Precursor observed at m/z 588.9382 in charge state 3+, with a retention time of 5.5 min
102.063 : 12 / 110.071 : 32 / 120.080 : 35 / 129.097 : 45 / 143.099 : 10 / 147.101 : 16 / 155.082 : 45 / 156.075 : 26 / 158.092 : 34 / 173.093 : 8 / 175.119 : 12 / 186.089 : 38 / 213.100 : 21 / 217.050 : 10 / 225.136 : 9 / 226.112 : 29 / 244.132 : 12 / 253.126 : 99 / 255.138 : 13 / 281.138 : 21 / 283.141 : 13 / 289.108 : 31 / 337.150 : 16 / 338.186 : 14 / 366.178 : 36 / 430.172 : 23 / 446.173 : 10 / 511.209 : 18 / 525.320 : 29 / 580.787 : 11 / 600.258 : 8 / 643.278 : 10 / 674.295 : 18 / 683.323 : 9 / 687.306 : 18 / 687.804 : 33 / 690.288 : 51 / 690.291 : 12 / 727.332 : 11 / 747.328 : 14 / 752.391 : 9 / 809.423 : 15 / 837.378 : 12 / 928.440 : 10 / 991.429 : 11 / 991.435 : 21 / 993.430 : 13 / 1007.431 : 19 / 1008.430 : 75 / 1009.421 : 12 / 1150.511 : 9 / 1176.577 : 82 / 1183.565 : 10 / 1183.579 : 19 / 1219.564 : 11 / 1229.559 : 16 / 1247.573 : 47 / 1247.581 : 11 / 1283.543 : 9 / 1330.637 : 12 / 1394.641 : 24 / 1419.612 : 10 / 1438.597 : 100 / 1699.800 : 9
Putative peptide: NAGQFPANTHTSGM(+15.99)TSK (confidence 55%)
Precursor neutral mass: 1763.793 Da
Matched peaks:
102.063 : 12 (n/a) / 110.071 : 32 (imm. H) / 120.080 : 35 (imm. F) / 129.097 : 45 (n/a) / 143.099 : 10 (n/a) / 147.101 : 16 (n/a) / 155.082 : 45 (n/a) / 156.075 : 26 (n/a) / 158.092 : 34 (a2) / 173.093 : 8 (n/a) / 175.119 : 12 (n/a) / 186.089 : 38 (b2) / 213.100 : 21 (n/a) / 217.050 : 10 (n/a) / 225.136 : 9 (n/a) / 226.112 : 29 (n/a) / 244.132 : 12 (n/a) / 253.126 : 99 (n/a) / 255.138 : 13 (n/a) / 281.138 : 21 (n/a) / 283.141 : 13 (n/a) / 289.108 : 31 (n/a) / 337.150 : 16 (n/a) / 338.186 : 14 (n/a) / 366.178 : 36 (n/a) / 430.172 : 23 (n/a) / 446.173 : 10 (n/a) / 511.209 : 18 (n/a) / 525.320 : 29 (n/a) / 580.787 : 11 (n/a) / 600.258 : 8 (n/a) / 643.278 : 10 (n/a) / 674.295 : 18 (n/a) / 683.323 : 9 (n/a) / 687.306 : 18 (n/a) / 687.804 : 33 (n/a) / 690.288 : 51 (n/a) / 690.291 : 12 (n/a) / 727.332 : 11 (y7) / 747.328 : 14 (n/a) / 752.391 : 9 (n/a) / 809.423 : 15 (n/a) / 837.378 : 12 (n/a) / 928.440 : 10 (n/a) / 991.429 : 11 (n/a) / 991.435 : 21 (n/a) / 993.430 : 13 (n/a) / 1007.431 : 19 (n/a) / 1008.430 : 75 (n/a) / 1009.421 : 12 (n/a) / 1150.511 : 9 (y11) / 1176.577 : 82 (n/a) / 1183.565 : 10 (n/a) / 1183.579 : 19 (y12-CH4SO) / 1219.564 : 11 (n/a) / 1229.559 : 16 (y12-H2O) / 1247.573 : 47 (y12) / 1247.581 : 11 (n/a) / 1283.543 : 9 (n/a) / 1330.637 : 12 (y13-CH4SO) / 1394.641 : 24 (y13) / 1419.612 : 10 (n/a) / 1438.597 : 100 (n/a) / 1699.800 : 9 (n/a)

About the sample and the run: Digestion was done with trypsin.